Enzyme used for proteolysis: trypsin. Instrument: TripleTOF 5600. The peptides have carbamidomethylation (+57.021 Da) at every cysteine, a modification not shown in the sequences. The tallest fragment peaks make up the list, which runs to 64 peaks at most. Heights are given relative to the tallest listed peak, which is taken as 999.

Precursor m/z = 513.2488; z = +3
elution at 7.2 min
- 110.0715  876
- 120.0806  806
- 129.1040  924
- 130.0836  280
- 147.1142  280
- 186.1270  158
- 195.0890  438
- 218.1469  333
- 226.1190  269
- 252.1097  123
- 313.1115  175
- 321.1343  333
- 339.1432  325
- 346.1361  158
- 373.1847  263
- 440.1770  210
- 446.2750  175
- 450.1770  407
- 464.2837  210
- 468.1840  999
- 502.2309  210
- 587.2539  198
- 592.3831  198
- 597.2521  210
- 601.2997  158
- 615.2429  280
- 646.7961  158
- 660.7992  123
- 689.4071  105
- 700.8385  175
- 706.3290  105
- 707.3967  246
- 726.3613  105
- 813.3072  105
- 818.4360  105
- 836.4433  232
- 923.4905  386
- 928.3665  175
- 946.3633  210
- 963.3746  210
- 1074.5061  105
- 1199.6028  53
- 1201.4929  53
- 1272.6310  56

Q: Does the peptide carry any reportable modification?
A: No, none.

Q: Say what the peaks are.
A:
110.0715 → imm(H)
120.0806 → imm(F)
129.1040 → y1-H2O+
147.1142 → y1+
195.0890 → b2+
218.1469 → y2+
252.1097 → b3+
321.1343 → b4-H2O+
339.1432 → b4+
446.2750 → y4-H2O+
450.1770 → b5-H2O+
464.2837 → y4+
468.1840 → b5+
592.3831 → y5+
597.2521 → b6-H2O+
615.2429 → b6+
660.7992 → b12++
689.4071 → y6-H2O+
700.8385 → y13++
707.3967 → y6+
813.3072 → b8-H2O+
818.4360 → y7-H2O+
836.4433 → y7+
923.4905 → y8+
946.3633 → b9+
1199.6028 → y10+

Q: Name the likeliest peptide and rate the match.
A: {"HGGSEFSEDKFVAK": 0.99}